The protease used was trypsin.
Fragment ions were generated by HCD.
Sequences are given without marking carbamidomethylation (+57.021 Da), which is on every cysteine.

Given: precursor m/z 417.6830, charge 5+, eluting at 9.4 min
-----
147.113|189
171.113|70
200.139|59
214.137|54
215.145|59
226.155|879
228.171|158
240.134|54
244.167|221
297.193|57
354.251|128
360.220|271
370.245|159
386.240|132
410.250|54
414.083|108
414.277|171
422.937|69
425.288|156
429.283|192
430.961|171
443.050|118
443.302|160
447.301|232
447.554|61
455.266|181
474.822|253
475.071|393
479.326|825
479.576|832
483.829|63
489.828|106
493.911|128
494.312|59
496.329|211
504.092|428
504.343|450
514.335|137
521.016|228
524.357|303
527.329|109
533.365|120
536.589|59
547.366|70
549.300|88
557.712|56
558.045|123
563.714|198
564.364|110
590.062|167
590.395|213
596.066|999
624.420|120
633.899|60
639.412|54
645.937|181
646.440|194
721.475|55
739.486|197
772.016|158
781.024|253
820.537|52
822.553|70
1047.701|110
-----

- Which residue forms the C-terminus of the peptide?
  That is lysine (K).

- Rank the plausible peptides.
  1. AVKPKAAKPKVVKPKKAAPK [99%]

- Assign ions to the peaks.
  147.113 -> y1 | 171.113 -> b2 | 226.155 -> y2-H2O | 240.134 -> internal AAP | 244.167 -> y2 | 297.193 -> y3-H2O | 354.251 -> internal KPK | 370.245 -> y7^2 | 386.240 -> y4 | 414.083 -> parent-H2O^5 | 414.277 -> parent-NH3^5 | 425.288 -> internal KPKA | 430.961 -> y12^3 | 483.829 -> y9^2 | 514.335 -> y5 | 521.016 -> y15^3 | 524.357 -> b5 | 533.365 -> y10^2 | 563.714 -> y16^3 | 596.066 -> y17^3 | 645.937 -> y12^2 | 646.440 -> y12^2 M+1 | 739.486 -> y7 | 781.024 -> y15^2

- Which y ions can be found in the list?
  y1, y2, y4, y5, y7, y9, y10, y12, y15, y16 and y17.

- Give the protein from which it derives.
  Histone H1.2 (H1-2, P16403), residues 192 to 211.

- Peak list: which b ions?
  b2 and b5.